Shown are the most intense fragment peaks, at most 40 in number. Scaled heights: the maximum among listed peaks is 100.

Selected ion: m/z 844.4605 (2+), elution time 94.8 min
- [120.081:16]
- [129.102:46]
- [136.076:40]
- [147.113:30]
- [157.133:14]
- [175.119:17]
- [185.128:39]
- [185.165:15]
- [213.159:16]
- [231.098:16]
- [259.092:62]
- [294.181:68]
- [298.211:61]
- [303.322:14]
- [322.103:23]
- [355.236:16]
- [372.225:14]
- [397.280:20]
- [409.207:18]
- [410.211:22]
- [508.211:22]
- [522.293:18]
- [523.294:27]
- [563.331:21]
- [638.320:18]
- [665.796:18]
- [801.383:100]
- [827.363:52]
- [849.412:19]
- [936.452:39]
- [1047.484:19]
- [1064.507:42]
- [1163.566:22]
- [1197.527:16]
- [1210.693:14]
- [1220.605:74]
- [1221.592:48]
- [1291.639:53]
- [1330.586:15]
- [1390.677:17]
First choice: AIIVAGVQSNGDQFLR - 0.99
Theoretical neutral mass: 1686.9053 Da | Mass error: +0.7 ppm | Bond coverage: 10 of 15 | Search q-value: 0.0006 | Cleavage: one end was not made by the enzyme
Fragment matches:
120.08  imm F
157.13  a2
175.12  y1
185.13  b2
298.21  b3
397.28  b4
563.33  y4
849.41  y7
936.45  y8
1047.48  y9-NH3
1064.51  y9
1163.57  y10
1220.61  y11
1291.64  y12

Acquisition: Digestion enzyme: trypsin. How were the ions fragmented? By HCD.